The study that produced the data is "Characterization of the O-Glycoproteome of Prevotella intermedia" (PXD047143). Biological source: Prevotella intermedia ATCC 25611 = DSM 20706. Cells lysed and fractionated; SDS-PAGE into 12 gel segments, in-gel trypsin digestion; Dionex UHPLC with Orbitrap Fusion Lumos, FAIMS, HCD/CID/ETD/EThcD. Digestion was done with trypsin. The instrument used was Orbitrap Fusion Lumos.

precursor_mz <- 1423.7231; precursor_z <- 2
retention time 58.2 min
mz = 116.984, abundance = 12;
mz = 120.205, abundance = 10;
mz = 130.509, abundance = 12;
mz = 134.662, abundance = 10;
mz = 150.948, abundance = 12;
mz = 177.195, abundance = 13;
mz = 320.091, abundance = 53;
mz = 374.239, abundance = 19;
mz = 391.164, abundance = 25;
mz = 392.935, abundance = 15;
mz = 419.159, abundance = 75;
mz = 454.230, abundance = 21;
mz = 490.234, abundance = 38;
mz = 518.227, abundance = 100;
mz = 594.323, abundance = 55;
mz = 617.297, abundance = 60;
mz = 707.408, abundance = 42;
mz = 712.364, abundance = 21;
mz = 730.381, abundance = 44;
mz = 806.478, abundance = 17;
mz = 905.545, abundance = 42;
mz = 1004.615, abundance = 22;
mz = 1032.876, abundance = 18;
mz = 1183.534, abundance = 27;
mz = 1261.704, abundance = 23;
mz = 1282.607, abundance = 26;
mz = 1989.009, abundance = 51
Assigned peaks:
ion	m/z
y4	374.24
y6 +GY	594.32
y7 +I	707.41
y8 +V	806.48
y9 +V	905.55
y10 +V	1004.62
y12 +QE	1261.70
y19	1989.01
b3 +DGM[Oxidation]	320.09
b4 +V	419.16
b5 +V	518.23
b6 +V	617.30
b7 +L	730.38
b5-CH4SO	454.23
b7-H2O	712.36
a4	391.16
a5	490.23
Proposed peptide: DGM[Oxidation]VVVLQPDGAQQMQEVVVIGYGAVK (99%)
Molecular formula: C124H204N32O40S2
Precursor mass error: -1.3 ppm
Intensity explained: 82%
Protein: SusC/RagA family protein (CUC04_05475, A0A2G9IH26)
Measured neutral mass: 2845.432 Da
Order taken from the database: D1-M3, P9-M15, Q16-E17, G22-Y23, G24-K27